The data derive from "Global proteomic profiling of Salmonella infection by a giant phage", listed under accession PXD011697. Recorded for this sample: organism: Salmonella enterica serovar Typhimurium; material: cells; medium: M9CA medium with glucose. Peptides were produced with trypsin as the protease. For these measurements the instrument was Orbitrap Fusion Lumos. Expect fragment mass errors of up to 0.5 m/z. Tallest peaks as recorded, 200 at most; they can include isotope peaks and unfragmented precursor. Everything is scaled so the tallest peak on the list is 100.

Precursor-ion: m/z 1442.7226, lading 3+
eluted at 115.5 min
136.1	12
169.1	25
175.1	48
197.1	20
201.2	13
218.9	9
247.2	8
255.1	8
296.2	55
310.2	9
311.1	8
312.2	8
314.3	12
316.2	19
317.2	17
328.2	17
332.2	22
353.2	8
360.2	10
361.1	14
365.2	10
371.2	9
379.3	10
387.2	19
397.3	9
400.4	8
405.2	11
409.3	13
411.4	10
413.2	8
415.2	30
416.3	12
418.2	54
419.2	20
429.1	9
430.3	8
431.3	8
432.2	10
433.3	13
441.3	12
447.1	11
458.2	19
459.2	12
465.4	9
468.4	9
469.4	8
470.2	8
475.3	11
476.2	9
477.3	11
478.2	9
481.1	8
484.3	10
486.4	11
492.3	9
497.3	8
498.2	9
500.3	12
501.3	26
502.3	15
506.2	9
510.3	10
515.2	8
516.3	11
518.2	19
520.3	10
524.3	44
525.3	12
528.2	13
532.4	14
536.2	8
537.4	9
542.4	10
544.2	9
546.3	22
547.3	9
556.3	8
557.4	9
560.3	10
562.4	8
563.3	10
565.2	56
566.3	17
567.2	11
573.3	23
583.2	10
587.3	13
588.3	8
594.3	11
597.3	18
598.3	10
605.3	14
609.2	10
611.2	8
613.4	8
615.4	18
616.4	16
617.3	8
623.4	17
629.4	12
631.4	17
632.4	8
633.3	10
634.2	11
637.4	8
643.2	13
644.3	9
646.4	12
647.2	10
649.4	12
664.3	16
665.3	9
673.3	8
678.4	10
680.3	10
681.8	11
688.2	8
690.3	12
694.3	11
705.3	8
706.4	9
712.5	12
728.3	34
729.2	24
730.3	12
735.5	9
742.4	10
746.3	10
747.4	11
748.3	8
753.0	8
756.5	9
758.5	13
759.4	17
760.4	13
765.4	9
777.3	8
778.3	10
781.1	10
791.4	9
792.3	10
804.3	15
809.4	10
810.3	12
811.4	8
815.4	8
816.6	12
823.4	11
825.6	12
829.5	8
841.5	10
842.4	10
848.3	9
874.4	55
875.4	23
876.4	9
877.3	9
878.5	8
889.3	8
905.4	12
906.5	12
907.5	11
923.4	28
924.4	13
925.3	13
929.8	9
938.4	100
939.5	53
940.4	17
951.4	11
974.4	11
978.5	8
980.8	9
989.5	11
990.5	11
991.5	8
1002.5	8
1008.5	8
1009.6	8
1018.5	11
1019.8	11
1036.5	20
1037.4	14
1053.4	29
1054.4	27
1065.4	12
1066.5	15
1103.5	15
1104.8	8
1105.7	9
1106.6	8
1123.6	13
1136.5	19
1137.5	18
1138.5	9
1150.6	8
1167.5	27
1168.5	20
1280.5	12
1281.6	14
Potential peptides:
  LSLYTAC(cam)GGISPAYTLPVVLDVGTNNQQLLNDPLYM(ox)GWR (confident)
Calculated mass: 4325.1501 Da; Precursor mass error: -0.9 ppm; Bonds covered: 17 of 38; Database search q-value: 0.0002; Neutral mass: 4325.146 Da; Stretches of unproven order: L1-S2, T5-A6, P12-L29, P33-L34
Fragment matches: y1 at 175.1; y2 at 361.1; y3 at 418.2; y4 at 565.2; y5 at 728.3; y7 at 938.4; y8 at 1053.4; y9 at 1167.5; y10 at 1280.5; b2 at 201.2; b3 at 314.3; b4 at 477.3; b6 at 649.4; b7 at 809.4; b9 at 923.4; b10 at 1036.5; b11 at 1123.6; b3-H2O at 296.2; b7-H2O at 791.4; b8-H2O at 848.3; b9-H2O at 905.4; a10 at 1008.5; b10-H2O or y17++ at 1018.5; imm(Y) at 136.1; y3 isotope at 419.2; y4 isotope at 566.3; b9 isotope at 924.4; y7 isotope at 939.5; b10 isotope at 1037.4; y9 isotope at 1168.5